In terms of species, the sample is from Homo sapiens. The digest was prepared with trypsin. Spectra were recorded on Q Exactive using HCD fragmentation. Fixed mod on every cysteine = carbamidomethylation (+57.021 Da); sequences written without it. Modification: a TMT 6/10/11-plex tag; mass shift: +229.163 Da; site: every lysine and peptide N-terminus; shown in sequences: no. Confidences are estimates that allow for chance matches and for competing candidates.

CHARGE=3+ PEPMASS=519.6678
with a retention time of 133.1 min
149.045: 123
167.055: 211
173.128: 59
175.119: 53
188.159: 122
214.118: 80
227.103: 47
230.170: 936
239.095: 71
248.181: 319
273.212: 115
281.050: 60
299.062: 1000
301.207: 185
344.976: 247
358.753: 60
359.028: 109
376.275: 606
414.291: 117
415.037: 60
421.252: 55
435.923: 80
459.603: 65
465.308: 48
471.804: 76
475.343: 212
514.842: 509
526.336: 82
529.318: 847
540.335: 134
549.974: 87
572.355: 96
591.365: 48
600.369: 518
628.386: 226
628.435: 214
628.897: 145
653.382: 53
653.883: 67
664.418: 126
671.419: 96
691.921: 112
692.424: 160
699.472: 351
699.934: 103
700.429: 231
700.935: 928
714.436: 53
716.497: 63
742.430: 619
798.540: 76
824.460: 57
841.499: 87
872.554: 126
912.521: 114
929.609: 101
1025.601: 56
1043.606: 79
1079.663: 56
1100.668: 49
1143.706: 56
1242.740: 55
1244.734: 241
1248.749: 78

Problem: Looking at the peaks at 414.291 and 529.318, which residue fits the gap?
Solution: The gap amounts to 115.027; the matching residue is aspartate (D) at residue mass 115.027.

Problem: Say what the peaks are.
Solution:
mz,ion
376.275,y1
716.497,y4
358.753,y4^2
929.609,y6
465.308,y6^2
514.842,y7^2
1143.706,y8
572.355,y8^2
628.897,y9^2
301.207,b1
414.291,b2
529.318,b3
628.386,b4
742.430,b5
841.499,b6
591.365,b9^2
628.435,y3-NH3
699.472,y4-NH3
798.540,y5-NH3
273.212,a1
714.436,a5
230.170,whole tag

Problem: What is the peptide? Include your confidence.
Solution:
1. ALDVNVALRK | 0.99

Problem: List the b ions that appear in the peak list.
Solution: b1, b2, b3, b4, b5, b6 and b9.